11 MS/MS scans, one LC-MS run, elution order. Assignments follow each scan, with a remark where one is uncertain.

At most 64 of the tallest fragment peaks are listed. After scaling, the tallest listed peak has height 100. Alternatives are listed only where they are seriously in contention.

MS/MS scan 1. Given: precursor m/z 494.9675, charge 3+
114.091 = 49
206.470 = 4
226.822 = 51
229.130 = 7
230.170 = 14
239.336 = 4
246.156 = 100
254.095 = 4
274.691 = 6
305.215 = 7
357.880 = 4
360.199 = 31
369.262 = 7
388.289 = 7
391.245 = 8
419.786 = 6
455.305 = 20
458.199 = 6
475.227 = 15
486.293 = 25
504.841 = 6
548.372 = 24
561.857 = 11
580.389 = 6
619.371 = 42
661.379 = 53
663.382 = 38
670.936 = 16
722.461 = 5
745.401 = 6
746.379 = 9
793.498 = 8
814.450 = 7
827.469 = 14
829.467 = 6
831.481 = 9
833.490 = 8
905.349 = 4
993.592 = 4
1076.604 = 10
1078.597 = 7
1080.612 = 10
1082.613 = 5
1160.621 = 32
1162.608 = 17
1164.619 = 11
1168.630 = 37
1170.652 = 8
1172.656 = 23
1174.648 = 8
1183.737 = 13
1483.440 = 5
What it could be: {"(tmtpro)-K(tmtpro)TAVNN(deam)AR": 0.90, "(tmtpro)-K(tmtpro)TAVN(deam)NAR": 0.05}
Formula: C51[13C]14H113N15[15N]4O19; Calculated monoisotopic mass: 1481.8811 Da; Precursor mass error: -0.3 ppm; Matched intensity: 28%; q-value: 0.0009; Protein: Small ribosomal subunit protein bS20 (rpsT, Q6MMZ9)
Interpreted peaks, taking the likeliest candidate: 246.156 is y2, 619.371 is b6++, 455.305 is b3++, 475.227 is y4, 561.857 is b5++, 746.379 is y7, 369.262 is b1++, 229.130 is y2-NH3, 305.215 is cleaved tag, 458.199 is y4-NH3, 419.786 is b2++, 504.841 is b4++

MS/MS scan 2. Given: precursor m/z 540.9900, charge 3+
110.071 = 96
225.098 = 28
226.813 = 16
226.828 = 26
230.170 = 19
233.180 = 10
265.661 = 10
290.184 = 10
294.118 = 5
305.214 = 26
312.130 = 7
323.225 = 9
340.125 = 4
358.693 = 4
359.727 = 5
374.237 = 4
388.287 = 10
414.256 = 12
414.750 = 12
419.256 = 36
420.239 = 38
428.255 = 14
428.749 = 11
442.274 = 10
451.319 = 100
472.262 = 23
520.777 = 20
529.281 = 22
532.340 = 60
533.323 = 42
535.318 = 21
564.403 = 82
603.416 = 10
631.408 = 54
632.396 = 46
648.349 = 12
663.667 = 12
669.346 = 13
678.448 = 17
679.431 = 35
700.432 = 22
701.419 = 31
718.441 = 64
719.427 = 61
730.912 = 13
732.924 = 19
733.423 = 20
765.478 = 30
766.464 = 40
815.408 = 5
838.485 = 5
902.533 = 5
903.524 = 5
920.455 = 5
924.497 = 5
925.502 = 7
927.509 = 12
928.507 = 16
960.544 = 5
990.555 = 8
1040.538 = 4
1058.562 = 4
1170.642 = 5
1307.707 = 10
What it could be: {"(tmtpro)-NLVSHSN(deam)IK(tmtpro)": 0.85}
Formula: C59[13C]14H123N15[15N]4O21; Calculated monoisotopic mass: 1619.9492 Da; Precursor mass error: -0.6 ppm; Matched intensity: 57%; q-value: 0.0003; Protein: Large ribosomal subunit protein bL28 (rpmB, A0A150WF15)
Interpreted peaks: 451.319 is y1, 110.071 is imm H, 564.403 is y2, 718.441 is b4, 532.340 is b2, 631.408 is b3, 766.464 is y4, 419.256 is b1, 679.431 is y3, 701.419 is b4-NH3, 225.098 is internal SH, 305.214 is cleaved tag, 700.432 is b4-H2O, 529.281 is b7++, 535.318 is precursor-NH3+++, 428.255 is b5++, 603.416 is a3, 990.555 is y6, 312.130 is internal SHS, 925.502 is b6-NH3, 903.524 is y5, 294.118 is internal SHS-H2O, 1170.642 is b8, 1040.538 is b7-NH3, 340.125 is internal HSN(deam)

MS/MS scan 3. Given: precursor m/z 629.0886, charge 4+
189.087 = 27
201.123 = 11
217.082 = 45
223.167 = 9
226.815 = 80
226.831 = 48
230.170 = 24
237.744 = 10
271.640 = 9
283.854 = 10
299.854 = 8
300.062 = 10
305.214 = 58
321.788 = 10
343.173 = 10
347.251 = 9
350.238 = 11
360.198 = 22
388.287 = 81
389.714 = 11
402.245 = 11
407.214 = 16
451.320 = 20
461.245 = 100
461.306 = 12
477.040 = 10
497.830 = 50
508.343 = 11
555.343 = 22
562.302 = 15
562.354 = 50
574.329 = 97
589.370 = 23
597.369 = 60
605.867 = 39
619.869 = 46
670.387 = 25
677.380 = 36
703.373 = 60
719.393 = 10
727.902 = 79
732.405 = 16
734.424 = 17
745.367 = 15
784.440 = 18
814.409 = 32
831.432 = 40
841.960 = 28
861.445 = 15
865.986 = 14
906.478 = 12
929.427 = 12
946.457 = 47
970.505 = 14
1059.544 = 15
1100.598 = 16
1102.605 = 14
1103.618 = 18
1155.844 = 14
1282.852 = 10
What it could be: {"SEEK(tmtpro)K(tmtpro)EDIDQEITNAR": 0.99}
Formula: C93[13C]14H179N25[15N]4O39; Calculated monoisotopic mass: 2512.3266 Da; Precursor mass error: -0.5 ppm; Matched intensity: 54%; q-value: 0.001; Protein: Uncharacterized protein (Bd2005, Q6MLK3)
Interpreted peaks: 461.245 is y4, 574.329 is y5, 727.902 is b7++, 703.373 is y6, 305.214 is cleaved tag, 562.354 is internal EK(tmtpro), 946.457 is y8, 217.082 is b2, 831.432 is y7, 605.867 is b5++, 677.380 is internal K(tmtpro)ED, 814.409 is y7-NH3, 841.960 is b9++, 189.087 is a2, 670.387 is b6++, 360.198 is y3, 784.440 is b8++, 407.214 is y7-H2O++, 1059.544 is y9, 970.505 is b11++, 929.427 is y8-NH3, 389.714 is b4++, 343.173 is y3-NH3, 719.393 is b7-NH3++

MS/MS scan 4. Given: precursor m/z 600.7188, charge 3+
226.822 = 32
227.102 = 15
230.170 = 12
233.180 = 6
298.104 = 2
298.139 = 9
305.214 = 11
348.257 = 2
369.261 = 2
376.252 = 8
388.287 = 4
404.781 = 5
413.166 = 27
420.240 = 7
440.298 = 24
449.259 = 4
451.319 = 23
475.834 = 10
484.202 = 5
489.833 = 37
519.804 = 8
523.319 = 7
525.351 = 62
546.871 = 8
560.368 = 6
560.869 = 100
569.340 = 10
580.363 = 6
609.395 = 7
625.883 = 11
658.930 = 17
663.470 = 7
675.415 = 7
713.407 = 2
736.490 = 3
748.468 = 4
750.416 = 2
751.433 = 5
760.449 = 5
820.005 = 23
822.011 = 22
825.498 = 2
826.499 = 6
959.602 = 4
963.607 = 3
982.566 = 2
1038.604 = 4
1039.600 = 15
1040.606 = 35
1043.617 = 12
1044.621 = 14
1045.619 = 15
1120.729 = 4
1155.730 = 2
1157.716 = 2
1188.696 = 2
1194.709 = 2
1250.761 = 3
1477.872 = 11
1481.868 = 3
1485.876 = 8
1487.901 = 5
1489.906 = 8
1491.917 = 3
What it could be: {"(tmtpro)-N(deam)K(tmtpro)GEVLVK(tmtpro)": 0.50}
Interpreted peaks: 451.319 is y1, 625.883 is b6++, 305.214 is cleaved tag, 569.340 is b5++, 519.804 is b4++, 420.240 is b1, 675.415 is b7++, 663.470 is y3, 1038.604 is b4, 1250.761 is b6

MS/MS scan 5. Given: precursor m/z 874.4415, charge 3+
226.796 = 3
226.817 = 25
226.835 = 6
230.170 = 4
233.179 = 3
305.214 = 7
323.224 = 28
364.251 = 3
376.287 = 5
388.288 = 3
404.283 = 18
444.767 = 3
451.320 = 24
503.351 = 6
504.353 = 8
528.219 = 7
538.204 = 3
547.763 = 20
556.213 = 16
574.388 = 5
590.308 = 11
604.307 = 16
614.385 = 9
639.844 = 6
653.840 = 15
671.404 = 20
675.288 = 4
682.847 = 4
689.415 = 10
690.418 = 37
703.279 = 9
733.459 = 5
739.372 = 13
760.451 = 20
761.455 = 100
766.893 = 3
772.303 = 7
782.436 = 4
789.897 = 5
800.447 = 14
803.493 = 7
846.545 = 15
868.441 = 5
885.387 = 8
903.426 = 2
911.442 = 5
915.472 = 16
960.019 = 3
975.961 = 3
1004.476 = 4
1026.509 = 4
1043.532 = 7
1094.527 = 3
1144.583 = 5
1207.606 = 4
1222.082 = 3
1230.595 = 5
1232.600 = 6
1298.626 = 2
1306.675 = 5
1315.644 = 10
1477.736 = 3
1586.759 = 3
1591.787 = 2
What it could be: {"(tmtpro)-YN(-nh3)GTHFSIVGNTQDEGYK(tmtpro)": 0.65}
Interpreted peaks: 451.320 is y1, 547.763 is b7++, 671.404 is y3, 915.472 is y5, 604.307 is b8++, 653.840 is b9++, 800.447 is y4, 739.372 is b11++, 1315.644 is y9, 614.385 is y2, 1043.532 is y6, 305.214 is cleaved tag, 1306.675 is b9, 911.442 is b14++, 868.441 is precursor-H2O+++, 789.897 is b12++, 1144.583 is y7, 782.436 is y4-H2O, 1026.509 is y6-NH3, 1207.606 is b8, 1004.476 is b16++, 1094.527 is b7, 975.961 is b15++, 1477.736 is b11, 1298.626 is y9-NH3

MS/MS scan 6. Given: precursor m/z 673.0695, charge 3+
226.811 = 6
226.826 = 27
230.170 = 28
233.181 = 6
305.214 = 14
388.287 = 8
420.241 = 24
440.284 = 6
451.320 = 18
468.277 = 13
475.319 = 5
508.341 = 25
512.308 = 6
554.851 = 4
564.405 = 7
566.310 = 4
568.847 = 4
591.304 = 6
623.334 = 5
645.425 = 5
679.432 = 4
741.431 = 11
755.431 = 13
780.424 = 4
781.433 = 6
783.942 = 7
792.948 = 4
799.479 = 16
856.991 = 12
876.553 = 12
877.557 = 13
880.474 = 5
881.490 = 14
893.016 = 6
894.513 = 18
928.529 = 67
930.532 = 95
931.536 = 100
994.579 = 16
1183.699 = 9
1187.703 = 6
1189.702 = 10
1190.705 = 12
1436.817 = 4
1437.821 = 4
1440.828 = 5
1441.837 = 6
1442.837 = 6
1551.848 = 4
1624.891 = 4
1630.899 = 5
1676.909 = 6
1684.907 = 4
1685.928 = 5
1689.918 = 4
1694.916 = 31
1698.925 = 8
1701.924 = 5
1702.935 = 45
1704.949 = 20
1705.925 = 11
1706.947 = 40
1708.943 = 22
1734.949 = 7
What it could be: {"(tmtpro)-DGNK(tmtpro)LD(-h2o)LYGK(tmtpro)": 0.85}
Formula: C73[13C]21H152N16[15N]6O25; Calculated monoisotopic mass: 2016.1826 Da; Precursor mass error: +2.0 ppm; Matched intensity: 16%; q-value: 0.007
Interpreted peaks: 508.341 is y2, 420.241 is b1, 451.320 is y1, 994.579 is y6, 799.479 is y9++, 305.214 is cleaved tag, 755.431 is b8++, 783.942 is b9++, 591.304 is b3, 512.308 is b4++, 568.847 is b5++

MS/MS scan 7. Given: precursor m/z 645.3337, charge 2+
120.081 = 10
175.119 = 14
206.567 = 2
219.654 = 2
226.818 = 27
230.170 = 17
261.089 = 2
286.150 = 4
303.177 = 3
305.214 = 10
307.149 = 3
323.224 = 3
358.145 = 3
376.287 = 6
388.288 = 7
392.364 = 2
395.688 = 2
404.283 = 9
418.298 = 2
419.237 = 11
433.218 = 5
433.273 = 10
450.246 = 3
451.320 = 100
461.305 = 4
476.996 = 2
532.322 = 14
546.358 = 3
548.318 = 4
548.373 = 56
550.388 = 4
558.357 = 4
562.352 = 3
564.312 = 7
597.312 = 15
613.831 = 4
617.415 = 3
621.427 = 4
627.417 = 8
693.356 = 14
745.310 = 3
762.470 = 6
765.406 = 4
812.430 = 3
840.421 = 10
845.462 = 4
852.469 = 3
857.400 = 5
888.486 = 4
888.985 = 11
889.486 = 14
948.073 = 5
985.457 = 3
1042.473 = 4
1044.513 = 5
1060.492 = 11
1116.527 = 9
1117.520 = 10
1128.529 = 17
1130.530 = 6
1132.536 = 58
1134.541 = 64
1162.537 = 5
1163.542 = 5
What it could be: {"(tmtpro)-QMQ(deam)FFGAR": 0.99}
Formula: C52[13C]7H89N13[15N]2O15S; Calculated monoisotopic mass: 1288.6559 Da; Precursor mass error: -2.4 ppm; Matched intensity: 18%; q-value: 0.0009
Interpreted peaks: 597.312 is y5, 693.356 is b3, 175.119 is y1, 840.421 is b4, 433.273 is b1, 120.081 is imm F, 305.214 is cleaved tag, 564.312 is b2, 433.218 is y4-NH3, 1044.513 is b6, 857.400 is y7, 286.150 is y3-NH3, 450.246 is y4, 303.177 is y3, 812.430 is a4

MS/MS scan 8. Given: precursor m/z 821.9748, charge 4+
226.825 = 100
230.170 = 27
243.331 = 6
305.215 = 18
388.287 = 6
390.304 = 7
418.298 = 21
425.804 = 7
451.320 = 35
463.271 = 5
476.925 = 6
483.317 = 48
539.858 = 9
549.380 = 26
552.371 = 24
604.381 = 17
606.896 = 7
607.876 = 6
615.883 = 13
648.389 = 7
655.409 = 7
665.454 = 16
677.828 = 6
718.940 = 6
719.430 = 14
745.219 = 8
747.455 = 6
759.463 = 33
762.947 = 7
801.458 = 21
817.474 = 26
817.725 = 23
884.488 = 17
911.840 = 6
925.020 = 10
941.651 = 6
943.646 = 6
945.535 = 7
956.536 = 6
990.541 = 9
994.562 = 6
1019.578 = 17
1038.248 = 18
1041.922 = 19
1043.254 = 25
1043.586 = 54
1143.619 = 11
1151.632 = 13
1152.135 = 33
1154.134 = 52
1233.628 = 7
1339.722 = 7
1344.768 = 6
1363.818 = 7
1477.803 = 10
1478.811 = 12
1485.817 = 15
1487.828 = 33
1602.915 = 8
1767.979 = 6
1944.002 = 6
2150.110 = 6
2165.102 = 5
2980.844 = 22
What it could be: {"(tmtpro)-LK(tmtpro)DLETQ(deam)SQDGTFDK(tmtpro)LTK(tmtpro)": 0.60, "(tmtpro)-LK(tmtpro)DLETQSQ(deam)DGTFDK(tmtpro)LTK(tmtpro)": 0.25}
Interpreted peaks, taking the likeliest candidate: 483.317 is b3++, 451.320 is y1, 1152.135 is y15-NH3++, 759.463 is y8++, 817.474 is precursor-H2O++++, 549.380 is y4++, 552.371 is y2, 817.725 is precursor-NH3++++, 418.298 is b1, 305.215 is cleaved tag, 884.488 is b10++, 604.381 is b5++, 665.454 is y3, 719.430 is b7++, 1151.632 is y15-H2O++, 539.858 is b4++, 425.804 is b2++, 762.947 is b8++, 945.535 is b17+++, 606.896 is y5++, 390.304 is a1, 911.840 is b16+++, 956.536 is y17+++, 1767.979 is b10

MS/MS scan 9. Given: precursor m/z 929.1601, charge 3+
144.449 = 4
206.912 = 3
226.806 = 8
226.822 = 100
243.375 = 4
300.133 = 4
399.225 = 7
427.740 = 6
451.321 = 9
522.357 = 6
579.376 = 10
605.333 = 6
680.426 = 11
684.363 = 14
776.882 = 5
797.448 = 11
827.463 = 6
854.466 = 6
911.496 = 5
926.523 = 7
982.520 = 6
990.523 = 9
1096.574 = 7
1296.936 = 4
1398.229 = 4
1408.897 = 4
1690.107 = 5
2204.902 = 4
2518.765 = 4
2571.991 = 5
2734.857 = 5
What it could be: {"(tmtpro)-GPD(-h2o)GALGGANLGTSDLLYM(ox)TGAK(tmtpro)": 0.85}
Formula: C109[13C]14H199N27[15N]4O39S; Calculated monoisotopic mass: 2784.4613 Da; Precursor mass error: -1.0 ppm; Matched intensity: 38%; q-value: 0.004; Protein: Porin (Bd0459, Q6MQK7)
Interpreted peaks: 684.363 is b5, 797.448 is b6, 680.426 is y4, 579.376 is y3, 451.321 is y1, 990.523 is y6, 926.523 is y6-CH4SO, 1096.574 is b10, 827.463 is y5, 854.466 is b7, 982.520 is b9, 522.357 is y2, 911.496 is b8, 300.133 is internal GGAN

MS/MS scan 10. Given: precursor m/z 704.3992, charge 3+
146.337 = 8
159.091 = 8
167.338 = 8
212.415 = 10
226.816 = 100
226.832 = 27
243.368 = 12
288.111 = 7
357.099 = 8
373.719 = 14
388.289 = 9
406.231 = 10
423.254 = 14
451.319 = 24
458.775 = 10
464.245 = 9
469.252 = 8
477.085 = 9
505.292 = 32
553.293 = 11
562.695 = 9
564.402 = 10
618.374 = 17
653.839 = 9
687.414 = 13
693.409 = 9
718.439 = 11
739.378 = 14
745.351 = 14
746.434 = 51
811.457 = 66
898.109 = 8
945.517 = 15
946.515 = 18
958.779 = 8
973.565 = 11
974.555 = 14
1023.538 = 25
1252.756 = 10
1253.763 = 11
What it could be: {"(tmtpro)-AELQVAGIPDPAALHFR via the M+2 peak": 0.90}
Formula: C90[13C]7H154N24[15N]2O26; Calculated monoisotopic mass: 2108.1703 Da; Matched intensity: 34%; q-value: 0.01; Protein: Predicted phosphohydrolase (Bd0503, Q6MQG5)
Interpreted peaks: 811.457 is y7, 746.434 is b4, 505.292 is b2, 1023.538 is y9, 618.374 is b3, 973.565 is b7, 718.439 is a4, 406.231 is y7++, 469.252 is internal ALHF

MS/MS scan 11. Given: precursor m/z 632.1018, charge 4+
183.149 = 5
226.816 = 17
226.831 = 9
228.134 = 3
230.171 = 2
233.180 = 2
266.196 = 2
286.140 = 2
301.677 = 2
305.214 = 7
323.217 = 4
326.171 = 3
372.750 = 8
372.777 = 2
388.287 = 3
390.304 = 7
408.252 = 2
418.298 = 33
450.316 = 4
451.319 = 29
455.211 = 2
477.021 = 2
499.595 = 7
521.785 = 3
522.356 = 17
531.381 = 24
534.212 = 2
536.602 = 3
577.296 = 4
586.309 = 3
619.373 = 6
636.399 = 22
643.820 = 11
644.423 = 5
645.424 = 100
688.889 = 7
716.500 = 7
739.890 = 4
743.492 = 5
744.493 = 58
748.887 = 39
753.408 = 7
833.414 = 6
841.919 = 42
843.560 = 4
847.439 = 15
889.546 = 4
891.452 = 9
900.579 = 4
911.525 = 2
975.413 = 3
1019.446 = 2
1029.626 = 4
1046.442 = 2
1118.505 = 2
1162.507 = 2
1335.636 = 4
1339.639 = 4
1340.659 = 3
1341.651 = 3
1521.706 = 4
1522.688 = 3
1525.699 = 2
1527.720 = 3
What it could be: unknown

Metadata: Proteins were proteolysed with trypsin. The instrument used was Orbitrap Fusion Lumos.